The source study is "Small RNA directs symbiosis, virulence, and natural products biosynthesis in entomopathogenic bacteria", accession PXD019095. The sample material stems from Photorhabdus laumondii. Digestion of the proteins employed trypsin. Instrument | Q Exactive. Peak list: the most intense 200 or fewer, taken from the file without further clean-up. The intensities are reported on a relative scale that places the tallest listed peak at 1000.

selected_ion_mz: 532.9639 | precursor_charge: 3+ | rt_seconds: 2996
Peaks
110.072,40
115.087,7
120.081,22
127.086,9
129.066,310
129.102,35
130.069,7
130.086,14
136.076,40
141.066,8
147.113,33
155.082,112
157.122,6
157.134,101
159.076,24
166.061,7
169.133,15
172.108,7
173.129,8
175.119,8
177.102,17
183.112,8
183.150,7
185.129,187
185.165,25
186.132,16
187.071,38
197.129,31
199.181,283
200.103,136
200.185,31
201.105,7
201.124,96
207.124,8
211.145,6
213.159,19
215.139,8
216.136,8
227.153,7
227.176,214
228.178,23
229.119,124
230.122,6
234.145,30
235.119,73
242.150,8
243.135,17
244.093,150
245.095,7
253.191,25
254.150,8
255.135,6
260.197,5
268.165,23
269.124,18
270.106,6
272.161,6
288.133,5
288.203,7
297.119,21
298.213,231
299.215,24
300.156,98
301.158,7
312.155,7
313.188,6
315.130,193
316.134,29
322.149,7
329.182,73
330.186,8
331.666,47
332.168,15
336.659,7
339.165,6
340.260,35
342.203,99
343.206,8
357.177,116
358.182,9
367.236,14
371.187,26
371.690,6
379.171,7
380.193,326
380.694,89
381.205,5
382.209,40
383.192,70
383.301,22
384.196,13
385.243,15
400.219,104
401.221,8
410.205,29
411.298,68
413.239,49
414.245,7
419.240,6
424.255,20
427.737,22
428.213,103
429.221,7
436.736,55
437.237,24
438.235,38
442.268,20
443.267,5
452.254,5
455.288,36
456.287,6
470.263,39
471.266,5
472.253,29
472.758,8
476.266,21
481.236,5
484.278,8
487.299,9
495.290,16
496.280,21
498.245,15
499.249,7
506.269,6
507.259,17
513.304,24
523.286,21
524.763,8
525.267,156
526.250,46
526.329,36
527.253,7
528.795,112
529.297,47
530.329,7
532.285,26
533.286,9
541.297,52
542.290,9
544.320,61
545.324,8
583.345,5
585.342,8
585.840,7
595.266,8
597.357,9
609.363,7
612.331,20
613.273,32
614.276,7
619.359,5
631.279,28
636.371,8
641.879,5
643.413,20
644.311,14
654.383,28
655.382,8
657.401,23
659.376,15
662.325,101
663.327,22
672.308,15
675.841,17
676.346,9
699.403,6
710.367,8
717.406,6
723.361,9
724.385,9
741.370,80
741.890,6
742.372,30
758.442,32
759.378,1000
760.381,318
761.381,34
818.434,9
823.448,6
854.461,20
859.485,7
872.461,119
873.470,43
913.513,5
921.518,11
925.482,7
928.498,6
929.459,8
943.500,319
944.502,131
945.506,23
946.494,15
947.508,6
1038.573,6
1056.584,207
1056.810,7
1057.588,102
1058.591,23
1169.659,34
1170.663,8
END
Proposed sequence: AGADLIIAIPHSGFSK - 99%
Theoretical neutral mass: 1595.8671 Da | Mass error: +1.7 ppm | Intensity explained: 82% | Cleavages seen: 13 of 15 | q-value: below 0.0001 | Source protein: 2',3'-cyclic-nucleotide 2'-phosphodiesterase/3'-nucleotidase (GPY51_09565, A0A6L9JI84) | Taxon: Photorhabdus laumondii | Neutral mass: 1595.870 Da
What each peak is:
110.072 → imm(H)
120.081 → imm(F)
129.066 → b2+
129.102 → y1-H2O+
130.069 → b2+ isotope
130.086 → y1-NH3+
147.113 → y1+
157.134 → internal-IA-CO
159.076 → internal-AD-CO
172.108 → a3+
183.150 → internal-IP-CO
185.129 → internal-IA
186.132 → internal-IA isotope
187.071 → internal-AD
199.181 → internal-LI-CO
200.103 → b3+
200.185 → internal-LI-CO isotope
201.105 → b3+ isotope
201.124 → internal-DL-CO
207.124 → internal-PH-CO
211.145 → internal-IP
216.136 → y2-H2O+
227.176 → internal-LI
228.178 → internal-LI isotope
229.119 → internal-DL
230.122 → internal-DL isotope
234.145 → y2+
235.119 → internal-PH
244.093 → internal-GAD
245.095 → internal-GAD isotope
297.119 → b4-H2O+
298.213 → internal-IIA
299.215 → internal-IIA isotope
300.156 → internal-ADL
301.158 → internal-ADL isotope
315.130 → b4+
316.134 → b4+ isotope
322.149 → internal-PHS
331.666 → y6++
332.168 → y6++ isotope
340.260 → internal-LII
342.203 → internal-DLI
343.206 → internal-DLI isotope
357.177 → internal-GADL
358.182 → internal-GADL isotope
371.187 → y7-H2O++
371.690 → y7-H2O++ isotope
379.171 → internal-PHSG
380.193 → y7++
380.694 → y7++ isotope
400.219 → a5+
401.221 → a5+ isotope
410.205 → b5-H2O+
411.298 → internal-LIIA
413.239 → internal-ADLI
414.245 → internal-ADLI isotope
419.240 → internal-AIPH
428.213 → b5+
429.221 → b5+ isotope
436.736 → y8++
437.237 → y8++ isotope
438.235 → y4+
455.288 → internal-DLII
456.287 → internal-DLII isotope
472.253 → y9++
472.758 → y9++ isotope
507.259 → y5-H2O+
513.304 → a6+
523.286 → b6-H2O+
525.267 → y5+
528.795 → y10++
529.297 → y10++ isotope
541.297 → b6+
585.342 → y11++
585.840 → y11++ isotope
613.273 → internal-PHSGFS
614.276 → internal-PHSGFS isotope
636.371 → b7-H2O+
641.879 → y12++
644.311 → y6-H2O+
654.383 → b7+
655.382 → b7+ isotope
662.325 → y6+
663.327 → y6+ isotope
741.370 → y7-H2O+
742.372 → y7-H2O+ isotope
759.378 → y7+
760.381 → y7+ isotope
761.381 → y7+ 2nd isotope
872.461 → y8+
873.470 → y8+ isotope
925.482 → y9-H2O+
943.500 → y9+
944.502 → y9+ isotope
945.506 → y9+ 2nd isotope
946.494 → y9+ 3rd isotope
1038.573 → y10-H2O+
1056.584 → y10+
1057.588 → y10+ isotope
1058.591 → y10+ 2nd isotope
1169.659 → y11+
1170.663 → y11+ isotope